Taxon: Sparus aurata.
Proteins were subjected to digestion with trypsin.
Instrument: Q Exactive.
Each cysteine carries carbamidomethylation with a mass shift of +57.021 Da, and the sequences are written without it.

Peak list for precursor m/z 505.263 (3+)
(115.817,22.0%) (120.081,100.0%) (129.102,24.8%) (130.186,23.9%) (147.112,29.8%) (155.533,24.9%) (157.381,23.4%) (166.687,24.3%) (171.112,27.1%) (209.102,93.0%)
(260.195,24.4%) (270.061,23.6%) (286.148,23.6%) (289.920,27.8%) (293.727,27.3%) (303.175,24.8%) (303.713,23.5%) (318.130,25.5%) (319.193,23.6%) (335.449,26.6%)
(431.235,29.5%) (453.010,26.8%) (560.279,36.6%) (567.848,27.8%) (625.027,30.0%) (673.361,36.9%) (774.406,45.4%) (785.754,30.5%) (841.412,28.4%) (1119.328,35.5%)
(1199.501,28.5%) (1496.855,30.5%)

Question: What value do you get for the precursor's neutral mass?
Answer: 1512.767 Da, from (m/z − 1.00728) × 3.

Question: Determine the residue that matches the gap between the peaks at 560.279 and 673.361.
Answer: Gap of 113.082 observed, consistent with residue mass 113.084 for leucine or isoleucine (L/I).

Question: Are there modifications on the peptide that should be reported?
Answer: No modifications to list.

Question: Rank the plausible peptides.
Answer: AHISFSPTLEQQR
Chance of being right: 0.99

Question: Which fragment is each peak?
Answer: [(120.081, "immonium F"), (209.102, "b2"), (286.148, "y2-NH3"), (303.175, "y2"), (431.235, "y3"), (560.279, "y4"), (673.361, "y5"), (774.406, "y6"), (841.412, "b8")]

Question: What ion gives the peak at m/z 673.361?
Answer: m/z 673.361 = y5; the last 5 residues (LEQQR), charge 1+.

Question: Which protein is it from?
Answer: Inter-alpha-trypsin inhibitor heavy chain H3 (ITIH3, A0A671VBP1), residues 247 to 259.

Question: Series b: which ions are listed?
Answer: b2 and b8.

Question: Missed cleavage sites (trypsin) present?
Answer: Count: 0.